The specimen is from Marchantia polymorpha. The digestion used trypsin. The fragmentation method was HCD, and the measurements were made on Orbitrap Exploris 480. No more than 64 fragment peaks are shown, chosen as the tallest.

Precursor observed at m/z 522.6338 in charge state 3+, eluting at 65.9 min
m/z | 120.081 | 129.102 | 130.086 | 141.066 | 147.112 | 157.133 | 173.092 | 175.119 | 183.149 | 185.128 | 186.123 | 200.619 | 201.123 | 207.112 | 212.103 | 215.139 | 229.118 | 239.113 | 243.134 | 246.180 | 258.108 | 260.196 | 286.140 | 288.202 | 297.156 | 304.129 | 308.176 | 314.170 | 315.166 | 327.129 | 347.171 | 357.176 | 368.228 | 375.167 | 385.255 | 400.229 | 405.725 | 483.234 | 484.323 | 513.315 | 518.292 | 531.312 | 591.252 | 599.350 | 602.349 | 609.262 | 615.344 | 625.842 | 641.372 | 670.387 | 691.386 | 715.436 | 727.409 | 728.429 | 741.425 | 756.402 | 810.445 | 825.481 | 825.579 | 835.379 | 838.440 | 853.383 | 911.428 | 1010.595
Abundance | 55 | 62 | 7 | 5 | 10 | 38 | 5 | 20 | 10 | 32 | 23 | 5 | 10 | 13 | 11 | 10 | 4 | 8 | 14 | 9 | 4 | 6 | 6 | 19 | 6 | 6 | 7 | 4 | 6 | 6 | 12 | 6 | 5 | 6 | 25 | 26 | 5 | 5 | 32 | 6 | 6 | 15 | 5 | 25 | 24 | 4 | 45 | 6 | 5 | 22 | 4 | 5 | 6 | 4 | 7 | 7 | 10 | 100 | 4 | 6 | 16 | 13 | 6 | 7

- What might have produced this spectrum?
  LALEEGKPIPTELR
Assignment confidence: 99%
Alternatives: none

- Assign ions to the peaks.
  a2 (157.13), y1 (175.12), b2 (185.13), y2 (288.20), internal EGK-H2O (297.16), y5++ (308.18), internal ALE (314.17), internal EGK (315.17), y4 (518.29), y5 (615.34), y11-H2O++ (625.84), y12++ (691.39), y6 (728.43), y7 (825.48), y9 (1010.60)

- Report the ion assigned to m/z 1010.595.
  The signal at m/z 1010.595 is annotated y9: the last 9 residues (GKPIPTELR), charge 1+.